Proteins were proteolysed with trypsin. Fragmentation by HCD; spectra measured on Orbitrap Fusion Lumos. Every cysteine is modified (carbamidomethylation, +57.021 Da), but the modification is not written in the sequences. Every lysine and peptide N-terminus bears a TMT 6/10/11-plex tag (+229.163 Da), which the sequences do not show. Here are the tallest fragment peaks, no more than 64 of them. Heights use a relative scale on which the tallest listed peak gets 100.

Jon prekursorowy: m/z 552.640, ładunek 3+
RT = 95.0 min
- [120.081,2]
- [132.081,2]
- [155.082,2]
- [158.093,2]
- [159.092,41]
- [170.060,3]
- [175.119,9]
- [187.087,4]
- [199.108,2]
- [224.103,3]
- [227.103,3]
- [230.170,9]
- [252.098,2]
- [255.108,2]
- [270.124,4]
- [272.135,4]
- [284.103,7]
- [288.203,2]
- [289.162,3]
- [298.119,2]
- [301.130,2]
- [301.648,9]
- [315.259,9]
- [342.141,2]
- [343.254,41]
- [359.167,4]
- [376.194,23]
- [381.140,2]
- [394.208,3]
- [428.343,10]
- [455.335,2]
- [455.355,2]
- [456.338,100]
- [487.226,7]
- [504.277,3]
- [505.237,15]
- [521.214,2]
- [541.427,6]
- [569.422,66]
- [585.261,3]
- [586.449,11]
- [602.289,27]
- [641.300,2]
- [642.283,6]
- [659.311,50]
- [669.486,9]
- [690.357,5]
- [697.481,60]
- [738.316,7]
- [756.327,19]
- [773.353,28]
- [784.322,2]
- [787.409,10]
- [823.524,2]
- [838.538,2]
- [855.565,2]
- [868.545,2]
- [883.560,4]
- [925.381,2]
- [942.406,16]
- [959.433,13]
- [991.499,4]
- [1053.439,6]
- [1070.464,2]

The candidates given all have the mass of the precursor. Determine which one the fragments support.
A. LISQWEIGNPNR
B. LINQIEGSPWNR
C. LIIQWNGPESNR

C, sequence LIIQWNGPESNR. Matched ions (b and y): 4 for A, 4 for B and 14 for C.

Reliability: 99%
Peak annotations: int(GP) = 155.082, y1-NH3 = 158.093, W immonium = 159.092, y1 = 175.119, int(PE-CO) = 199.108, int(PE) = 227.103, whole tag = 230.170, y2-NH3 = 272.135, y2 = 289.162, int(WN) = 301.130, y5++ = 301.648, a1 = 315.259, b1 = 343.254, y3-NH3 = 359.167, y3 = 376.194, a2 = 428.343, b2 = 456.338, y4-H2O = 487.226, y4 = 505.237, a3 = 541.427, b3 = 569.422, y5-NH3 = 585.261, y5 = 602.289, y6-H2O = 641.300, y6-NH3 = 642.283, y6 = 659.311, a4 = 669.486, b4 = 697.481, y7-NH3 = 756.327, y7 = 773.353, a5 = 855.565, b5 = 883.560, y8-NH3 = 942.406, y8 = 959.433, y9-NH3 = 1070.464